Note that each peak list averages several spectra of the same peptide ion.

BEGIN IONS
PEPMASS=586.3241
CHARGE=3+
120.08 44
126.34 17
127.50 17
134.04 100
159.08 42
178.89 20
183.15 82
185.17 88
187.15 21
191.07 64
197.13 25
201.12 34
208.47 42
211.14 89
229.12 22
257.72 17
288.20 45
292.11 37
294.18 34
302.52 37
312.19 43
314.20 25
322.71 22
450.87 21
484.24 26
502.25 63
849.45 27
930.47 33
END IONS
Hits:
* VITSSEVDVLLVPLTGD, 90%
PTMs: none
Monoisotopic mass: 1755.9506 Da
Explained intensity: 45%
Bond coverage: 6 of 16
Interpreted peaks:
y(1)	134.04
a(2)	185.17
y(2)	191.07
y(3)	292.11
int. PLT-H2O	294.18
int. PLT	312.19
b(3)	314.20
y(5)-H2O	484.24
y(5)	502.25
b(9)	930.47

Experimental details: Sample source (organism): Escherichia coli. Peptides were fragmented with HCD.